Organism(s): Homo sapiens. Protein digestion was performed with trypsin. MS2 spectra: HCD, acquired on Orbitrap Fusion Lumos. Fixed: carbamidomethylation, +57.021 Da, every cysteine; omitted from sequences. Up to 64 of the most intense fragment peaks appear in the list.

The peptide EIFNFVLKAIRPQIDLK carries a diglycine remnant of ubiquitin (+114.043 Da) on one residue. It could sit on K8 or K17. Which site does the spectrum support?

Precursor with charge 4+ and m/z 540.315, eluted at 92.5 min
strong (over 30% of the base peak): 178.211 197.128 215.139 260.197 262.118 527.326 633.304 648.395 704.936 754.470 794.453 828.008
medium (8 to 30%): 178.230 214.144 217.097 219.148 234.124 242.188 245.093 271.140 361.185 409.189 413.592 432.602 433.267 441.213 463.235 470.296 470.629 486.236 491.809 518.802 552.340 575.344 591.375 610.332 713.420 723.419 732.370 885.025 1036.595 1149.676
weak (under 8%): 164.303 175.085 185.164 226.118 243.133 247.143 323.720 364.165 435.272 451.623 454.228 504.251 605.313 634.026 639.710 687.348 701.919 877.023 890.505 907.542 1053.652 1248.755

K8 is the modified position, so the peptide reads EIFNFVLK(gg)AIRPQIDLK. Putting the modification on K8 matches y2 at 260.197, y8²⁺ at 491.809 and y9²⁺ at 527.326; putting it on K17 does not.

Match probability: 99%
Matched peaks:
ion	m/z
y2	260.197
y6	713.420
y7²⁺	435.272
y8²⁺	491.809
y9	1053.652
y9²⁺	527.326
y10²⁺	648.395
y10³⁺	432.602
y11²⁺	704.936
y11³⁺	470.296
y12²⁺	754.470
y13²⁺	828.008
y13³⁺	552.340
y14²⁺	885.025
b2	243.133
b4	504.251
b11²⁺	723.419
y2-H2O	242.188
b4-H2O	486.236
b5-H2O	633.304
b6-H2O	732.370
a2	215.139
int FV-CO	219.148
int PQ	226.118
int FN-CO	234.124
int FV	247.143
int FN	262.118
int FNF	409.189
int PQID	454.228
y11³⁺ 13C	470.629